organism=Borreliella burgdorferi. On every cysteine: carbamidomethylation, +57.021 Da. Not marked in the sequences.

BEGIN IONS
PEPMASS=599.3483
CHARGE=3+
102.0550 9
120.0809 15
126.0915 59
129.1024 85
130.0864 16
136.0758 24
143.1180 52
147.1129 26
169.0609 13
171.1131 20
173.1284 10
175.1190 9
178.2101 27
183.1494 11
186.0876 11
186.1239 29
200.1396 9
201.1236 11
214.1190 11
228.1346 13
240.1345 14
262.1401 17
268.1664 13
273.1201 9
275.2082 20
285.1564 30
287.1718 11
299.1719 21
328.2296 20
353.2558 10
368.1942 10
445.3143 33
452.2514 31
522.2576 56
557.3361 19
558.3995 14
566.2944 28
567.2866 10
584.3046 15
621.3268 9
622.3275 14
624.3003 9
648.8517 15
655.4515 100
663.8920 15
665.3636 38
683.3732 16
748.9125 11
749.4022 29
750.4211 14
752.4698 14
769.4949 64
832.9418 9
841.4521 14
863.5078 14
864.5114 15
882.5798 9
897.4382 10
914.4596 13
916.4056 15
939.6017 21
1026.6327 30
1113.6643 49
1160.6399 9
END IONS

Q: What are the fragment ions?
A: 147.1129: y1+, 275.2082: y2+, 445.3143: y4+, 558.3995: y5+, 655.4515: y6+, 328.2296: y6++, 769.4949: y7+, 882.5798: y8+, 939.6017: y9+, 1026.6327: y10+, 1113.6643: y11+, 557.3361: y11++, 663.8920: y13++, 584.3046: b5+, 683.3732: b6+, 914.4596: b9+, 129.1024: y1-H2O+, 130.0864: y1-NH3+, 752.4698: y7-NH3+, 452.2514: b4-H2O+, 566.2944: b5-H2O+, 665.3636: b6-H2O+, 897.4382: b9-NH3+, 143.1180: int. GL-CO, 171.1131: int. GL, 186.1239: int. NV-CO, 200.1396: int. IN-CO, 214.1190: int. NV, 228.1346: int. IN, 268.1664: int. PIG, 285.1564: int. GIN, 102.0550: imm E

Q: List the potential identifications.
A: (+42.01)-EGLKNVSSGINPIGIKK
Estimated probability: 99%

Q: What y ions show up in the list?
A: y1, y2, y4, y5, y6, y7, y8, y9, y10, y11 and y13.

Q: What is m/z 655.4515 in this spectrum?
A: The ion y6+ gives the peak at m/z 655.4515; it corresponds to the last 6 residues (PIGIKK), charge 1+.

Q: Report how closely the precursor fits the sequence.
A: With a calculated m/z of 599.3474, the error comes to +1.5 ppm.

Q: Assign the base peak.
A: That peak, m/z 655.4515, is y6+: the last 6 residues (PIGIKK), charge 1+.